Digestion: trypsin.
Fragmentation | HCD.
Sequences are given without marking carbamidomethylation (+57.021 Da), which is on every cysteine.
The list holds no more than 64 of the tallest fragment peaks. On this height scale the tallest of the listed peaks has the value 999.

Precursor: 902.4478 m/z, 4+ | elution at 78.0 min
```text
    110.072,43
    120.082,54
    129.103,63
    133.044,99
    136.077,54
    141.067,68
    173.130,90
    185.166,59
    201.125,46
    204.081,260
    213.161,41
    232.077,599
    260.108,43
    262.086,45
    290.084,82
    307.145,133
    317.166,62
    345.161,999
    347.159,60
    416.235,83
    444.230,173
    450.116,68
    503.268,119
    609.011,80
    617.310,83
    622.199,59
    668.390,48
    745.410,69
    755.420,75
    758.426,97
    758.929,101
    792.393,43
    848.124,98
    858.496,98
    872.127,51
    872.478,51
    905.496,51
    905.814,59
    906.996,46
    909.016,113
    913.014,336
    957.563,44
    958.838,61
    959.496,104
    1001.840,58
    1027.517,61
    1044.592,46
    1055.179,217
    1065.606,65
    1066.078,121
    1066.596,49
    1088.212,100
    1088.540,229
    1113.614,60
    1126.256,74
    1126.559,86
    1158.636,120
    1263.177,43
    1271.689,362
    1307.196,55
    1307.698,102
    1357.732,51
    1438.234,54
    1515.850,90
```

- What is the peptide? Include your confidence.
  1. CALVCECTAPESVSGKDNLPFLNSVLKNPVCK (0.99)

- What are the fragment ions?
  * 345.16 = b3
* 232.08 = b2
* 1271.69 = y23(2+)
* 204.08 = a2
* 1088.54 = y29(3+) 13C
* 1055.18 = y28(3+)
* 444.23 = b4
* 307.15 = y2
* 1158.64 = y10
* 503.27 = y4
* 1307.70 = y24(2+) 13C
* 758.93 = y13(2+) 13C
* 1088.21 = y29(3+)
* 133.04 = a1
* 858.50 = y7
* 848.12 = y23(3+)
* 758.43 = y13(2+)
* 1515.85 = y13
* 416.24 = a4
* 617.31 = y5
* 290.08 = int. CE
* 745.41 = y6
* 450.12 = int. CEC
* 129.10 = y1-18
* 317.17 = a3
* 958.84 = y26(3+)
* 185.17 = int. LV-28
* 1001.84 = y27(3+)
* 1307.20 = y24(2+)
* 120.08 = F immonium
* 1357.73 = y25(2+)
* 905.50 = y25(3+)
* 1044.59 = y9
* 262.09 = int. CT
* 957.56 = y8
* 1263.18 = y23-17(2+)
* 260.11 = int. VC
* 213.16 = int. LV

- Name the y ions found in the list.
  y2, y4, y5, y6, y7, y8, y9, y10, y13, y23, y24, y25, y26, y27, y28 and y29.